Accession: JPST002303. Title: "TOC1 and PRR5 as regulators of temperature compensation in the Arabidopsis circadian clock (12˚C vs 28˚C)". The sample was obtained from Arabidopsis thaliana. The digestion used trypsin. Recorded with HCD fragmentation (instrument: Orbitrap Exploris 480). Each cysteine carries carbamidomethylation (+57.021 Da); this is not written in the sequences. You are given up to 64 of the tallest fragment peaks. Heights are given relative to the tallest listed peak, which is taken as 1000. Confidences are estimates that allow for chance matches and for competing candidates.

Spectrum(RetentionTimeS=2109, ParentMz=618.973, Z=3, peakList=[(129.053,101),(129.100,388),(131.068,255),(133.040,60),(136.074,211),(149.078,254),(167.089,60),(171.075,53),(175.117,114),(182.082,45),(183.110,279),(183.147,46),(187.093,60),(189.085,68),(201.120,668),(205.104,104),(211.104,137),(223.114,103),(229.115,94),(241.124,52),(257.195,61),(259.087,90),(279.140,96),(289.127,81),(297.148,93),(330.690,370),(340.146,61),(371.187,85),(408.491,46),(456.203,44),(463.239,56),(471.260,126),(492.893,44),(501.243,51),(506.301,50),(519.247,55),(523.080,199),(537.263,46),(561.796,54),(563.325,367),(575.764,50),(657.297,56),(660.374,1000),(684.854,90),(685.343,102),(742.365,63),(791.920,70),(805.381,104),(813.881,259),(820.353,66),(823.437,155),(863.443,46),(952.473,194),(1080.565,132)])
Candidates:
#1 EVEECKKEYPGAFIR [secure, 99%]
Intensity explained: 56%
Backbone bonds with an ion: 9 of 14
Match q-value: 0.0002
Neutral mass: 1853.897 Da
Assigned peaks: y1 +R 175.117, y4 +AFI 506.301, y5 +G 563.325, y6 +P 660.374, y6++ 330.690, y7 +Y 823.437, y8 +E 952.473, y9 +K 1080.565, y11++ +CK 684.854, y13++ +EE 813.881, b2 +EV 229.115, y13-NH3++ 805.381, b2-H2O 211.104, b3-H2O 340.146, a2 201.120, internal-KK 257.195, internal-EE 259.087, internal-CK 289.127, Imm-C(cam) 133.040, Imm-Y 136.074